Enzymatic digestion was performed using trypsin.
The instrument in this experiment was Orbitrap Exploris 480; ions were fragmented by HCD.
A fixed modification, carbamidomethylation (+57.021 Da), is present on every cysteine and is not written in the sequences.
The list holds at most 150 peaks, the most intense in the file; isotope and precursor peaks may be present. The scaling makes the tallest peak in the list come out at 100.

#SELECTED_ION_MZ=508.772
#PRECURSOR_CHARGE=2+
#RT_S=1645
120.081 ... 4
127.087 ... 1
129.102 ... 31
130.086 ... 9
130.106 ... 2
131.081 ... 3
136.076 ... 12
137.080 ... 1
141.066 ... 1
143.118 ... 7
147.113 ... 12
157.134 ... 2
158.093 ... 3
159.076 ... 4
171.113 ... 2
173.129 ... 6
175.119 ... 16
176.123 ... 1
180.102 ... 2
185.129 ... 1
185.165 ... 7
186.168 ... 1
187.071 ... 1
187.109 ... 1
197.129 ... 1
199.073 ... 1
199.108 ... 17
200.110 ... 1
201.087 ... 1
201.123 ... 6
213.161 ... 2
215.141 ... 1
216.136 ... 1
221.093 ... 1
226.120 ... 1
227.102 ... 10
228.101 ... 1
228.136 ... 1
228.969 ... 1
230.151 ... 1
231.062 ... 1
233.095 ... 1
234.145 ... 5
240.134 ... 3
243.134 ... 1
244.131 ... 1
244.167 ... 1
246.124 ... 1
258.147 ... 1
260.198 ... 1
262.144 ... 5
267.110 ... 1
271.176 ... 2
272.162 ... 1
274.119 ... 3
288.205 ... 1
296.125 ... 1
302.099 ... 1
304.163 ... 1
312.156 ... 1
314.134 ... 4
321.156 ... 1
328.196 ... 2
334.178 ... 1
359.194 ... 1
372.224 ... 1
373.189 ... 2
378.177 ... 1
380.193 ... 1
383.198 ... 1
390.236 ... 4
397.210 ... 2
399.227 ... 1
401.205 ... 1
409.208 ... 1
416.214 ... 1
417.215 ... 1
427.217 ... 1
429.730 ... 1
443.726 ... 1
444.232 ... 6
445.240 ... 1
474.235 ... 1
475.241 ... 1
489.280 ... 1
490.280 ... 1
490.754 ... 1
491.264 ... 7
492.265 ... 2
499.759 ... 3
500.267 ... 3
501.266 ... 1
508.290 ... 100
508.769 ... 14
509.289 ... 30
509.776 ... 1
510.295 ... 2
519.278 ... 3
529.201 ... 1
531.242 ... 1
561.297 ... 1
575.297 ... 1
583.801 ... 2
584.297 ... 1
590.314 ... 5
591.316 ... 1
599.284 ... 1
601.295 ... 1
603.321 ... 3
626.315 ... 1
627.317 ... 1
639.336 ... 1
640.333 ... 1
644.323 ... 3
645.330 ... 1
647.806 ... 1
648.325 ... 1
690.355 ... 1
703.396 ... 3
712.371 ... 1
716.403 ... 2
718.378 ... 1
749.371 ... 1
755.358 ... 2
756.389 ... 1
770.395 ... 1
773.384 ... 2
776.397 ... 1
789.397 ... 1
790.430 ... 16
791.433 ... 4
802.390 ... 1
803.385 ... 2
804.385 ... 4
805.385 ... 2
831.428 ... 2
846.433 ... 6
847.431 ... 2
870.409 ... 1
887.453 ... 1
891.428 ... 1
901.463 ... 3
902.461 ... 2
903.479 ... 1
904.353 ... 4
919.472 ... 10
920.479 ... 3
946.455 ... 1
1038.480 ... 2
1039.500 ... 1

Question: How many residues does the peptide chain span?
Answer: 9 amino acid residues.

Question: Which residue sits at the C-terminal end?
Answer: Lysine, i.e. K.

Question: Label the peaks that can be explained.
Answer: 147.11 [y1 +K]; 262.14 [y2 +D]; 390.24 [y3 +K]; 519.28 [y4 +E]; 590.31 [y5 +A]; 703.40 [y6 +L]; 790.43 [y7 +S]; 919.47 [y8 +E]; 227.10 [b2 +PE]; 314.13 [b3 +S]; 427.22 [b4 +L]; 870.41 [b8]; 129.10 [y1-H2O]; 130.09 [y1-NH3]; 244.13 [y2-H2O]; 372.22 [y3-H2O]; 501.27 [y4-H2O]; 901.46 [y8-H2O]; 296.13 [b3-H2O]; 409.21 [b4-H2O]; 199.11 [a2]; 399.23 [a4]; 499.76 [parent-H2O(2+)]; 508.77 [parent(2+)]; 272.16 [internal SLA]; 401.21 [internal ESLA]; 130.11 [y1-H2O+i]; 200.11 [a2+i]; 591.32 [y5+i]; 791.43 [y7+i]; 902.46 [y8-H2O+i]; 920.48 [y8+i]

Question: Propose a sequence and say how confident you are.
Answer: PESLAEKDK
Probability: 0.90

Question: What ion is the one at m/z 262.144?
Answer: Ion: y2. m/z: 262.144. Corresponds to the last 2 residues (DK), charge 1+.

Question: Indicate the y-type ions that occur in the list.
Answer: y1, y2, y3, y4, y5, y6, y7 and y8.